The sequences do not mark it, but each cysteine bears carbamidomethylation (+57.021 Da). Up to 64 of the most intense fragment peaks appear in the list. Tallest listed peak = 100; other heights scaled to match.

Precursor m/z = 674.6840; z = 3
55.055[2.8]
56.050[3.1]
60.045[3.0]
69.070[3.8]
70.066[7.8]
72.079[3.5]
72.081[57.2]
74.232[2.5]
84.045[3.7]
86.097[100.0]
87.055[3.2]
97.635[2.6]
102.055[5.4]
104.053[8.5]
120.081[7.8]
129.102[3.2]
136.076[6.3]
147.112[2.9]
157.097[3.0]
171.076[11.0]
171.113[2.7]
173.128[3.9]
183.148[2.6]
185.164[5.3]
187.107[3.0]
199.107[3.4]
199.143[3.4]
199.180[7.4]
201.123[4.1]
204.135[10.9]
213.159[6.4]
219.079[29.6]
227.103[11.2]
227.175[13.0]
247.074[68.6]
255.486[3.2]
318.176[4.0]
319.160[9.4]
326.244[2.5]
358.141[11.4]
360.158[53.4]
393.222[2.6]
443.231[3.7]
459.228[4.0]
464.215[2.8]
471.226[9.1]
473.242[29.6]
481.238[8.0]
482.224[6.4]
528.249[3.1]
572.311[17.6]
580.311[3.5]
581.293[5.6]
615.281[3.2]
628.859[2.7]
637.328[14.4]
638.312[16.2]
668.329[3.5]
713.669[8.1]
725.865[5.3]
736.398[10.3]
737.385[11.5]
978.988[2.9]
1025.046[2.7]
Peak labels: 147.112 is y1 | 204.135 is y2 | 319.160 is y3 | 482.224 is y4 | 581.293 is y5 | 638.312 is y6 | 737.385 is y7 | 725.865 is y14²⁺ | 247.074 is b2 | 360.158 is b3 | 473.242 is b4 | 572.311 is b5 | 129.102 is y1-H2O | 187.107 is y2-NH3 | 464.215 is y4-H2O | 668.329 is y13-H2O²⁺ | 219.079 is a2 | 157.097 is VG internal | 171.113 is IG internal | 185.164 is IV-CO internal | 199.107 is PE-CO internal | 199.143 is VV internal | 199.180 is II-CO internal | 213.159 is IV internal | 227.103 is PE internal | 227.175 is II internal | 326.244 is IIV internal | 358.141 is PEM internal | 471.226 is PEMI internal | 528.249 is PEMIG internal | 615.281 is PEMIGS internal | 60.045 is immonium S | 70.066 is immonium P | 72.081 is immonium V | 84.045 is immonium E-H2O | 86.097 is immonium L/I | 102.055 is immonium E | 104.053 is immonium M | 136.076 is immonium Y
Interpretation: DMIIVPEMIGSVVGVYN[Deamidated]GK (high)
Calculated monoisotopic mass: 2021.0213 Da
Source protein: Small subunit ribosomal protein S15 (CNAG_06633, J9VNW6)
Protein's organism: Cryptococcus neoformans
Measured neutral mass: 2021.030 Da
Order taken from the database: D1-M2, P6-V12

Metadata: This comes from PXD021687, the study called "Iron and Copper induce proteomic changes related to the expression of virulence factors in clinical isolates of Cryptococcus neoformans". The biological source of the sample is Cryptococcus neoformans VNI. Sample details: strain: clinical isolate 2807 (VNI); material: cytoplasmic protein extract of yeast cells; medium: minimal medium. Peptides were generated by digestion with trypsin. The instrument used was Q Exactive HF.